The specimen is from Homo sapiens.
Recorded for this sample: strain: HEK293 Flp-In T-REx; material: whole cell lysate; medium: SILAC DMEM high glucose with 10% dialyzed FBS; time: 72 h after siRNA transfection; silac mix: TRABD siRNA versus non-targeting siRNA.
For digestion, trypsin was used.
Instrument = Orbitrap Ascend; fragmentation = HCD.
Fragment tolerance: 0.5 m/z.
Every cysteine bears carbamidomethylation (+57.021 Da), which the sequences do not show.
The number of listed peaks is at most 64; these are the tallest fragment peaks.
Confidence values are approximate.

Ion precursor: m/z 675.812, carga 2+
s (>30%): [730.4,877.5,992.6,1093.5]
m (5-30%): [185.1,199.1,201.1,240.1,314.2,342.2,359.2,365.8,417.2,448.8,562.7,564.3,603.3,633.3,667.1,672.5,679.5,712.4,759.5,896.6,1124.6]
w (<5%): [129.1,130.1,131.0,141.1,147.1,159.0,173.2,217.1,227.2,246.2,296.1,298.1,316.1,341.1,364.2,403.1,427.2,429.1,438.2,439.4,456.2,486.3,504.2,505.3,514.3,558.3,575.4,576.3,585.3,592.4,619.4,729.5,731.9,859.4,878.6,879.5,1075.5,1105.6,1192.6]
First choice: GTVTDFPGFDER(+10.01)
Estimated confidence: secure, 99%
Calculated mass: 1349.6127 Da
Share of listed intensity explained: 68%
Backbone bonds with an ion: 10 of 11
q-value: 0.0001
Protein: Annexin A5 (ANXA5, P08758)
Organism: Homo sapiens
Neutral mass: 1349.609 Da
Residues the ladder does not order: G1-T2
Fragment matches: 141.1 = b2-H2O; 159.0 = b2; 185.1 = y1; 240.1 = b3-H2O; 296.1 = y2-H2O; 314.2 = y2; 341.1 = b4-H2O; 342.2 = b4-NH3; 359.2 = b4; 365.8 = y6++; 429.1 = y3; 456.2 = b5-H2O; 558.3 = y4-H2O; 576.3 = y4; 603.3 = b6-H2O; 633.3 = y5; 712.4 = y6-H2O; 730.4 = y6; 859.4 = y7-H2O; 877.5 = y7; 878.6 = y7 iso1; 992.6 = y8; 1075.5 = y9-H2O; 1093.5 = y9; 1192.6 = y10